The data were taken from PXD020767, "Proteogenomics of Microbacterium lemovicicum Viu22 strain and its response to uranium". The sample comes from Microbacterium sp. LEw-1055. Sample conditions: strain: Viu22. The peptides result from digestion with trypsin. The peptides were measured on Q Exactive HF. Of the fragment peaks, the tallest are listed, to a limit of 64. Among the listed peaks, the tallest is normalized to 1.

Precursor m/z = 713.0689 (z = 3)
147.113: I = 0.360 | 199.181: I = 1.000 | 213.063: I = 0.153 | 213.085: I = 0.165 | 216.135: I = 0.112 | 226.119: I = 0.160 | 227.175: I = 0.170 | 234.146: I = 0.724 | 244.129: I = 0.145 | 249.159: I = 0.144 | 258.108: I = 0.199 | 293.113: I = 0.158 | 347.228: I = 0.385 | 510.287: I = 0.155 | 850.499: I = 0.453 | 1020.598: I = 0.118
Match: LLQEYIDKNGIGGLLYLSK
Chance of being right: 0.90
Mods: none
Elemental formula: C99H161N23O29
Error: +0.8 ppm
Intensity explained: 86%
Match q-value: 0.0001
Observed mass: 2136.185 Da
Matched peaks:
147.113: I = 0.360 [y1] | 199.181: I = 1.000 [a2] | 213.063: I = 0.153 [?] | 213.085: I = 0.165 [?] | 216.135: I = 0.112 [y2-H2O] | 226.119: I = 0.160 [?] | 227.175: I = 0.170 [b2] | 234.146: I = 0.724 [y2] | 244.129: I = 0.145 [internal DK] | 249.159: I = 0.144 [?] | 258.108: I = 0.199 [internal QE] | 293.113: I = 0.158 [internal EY] | 347.228: I = 0.385 [y3] | 510.287: I = 0.155 [y4] | 850.499: I = 0.453 [y8] | 1020.598: I = 0.118 [y10]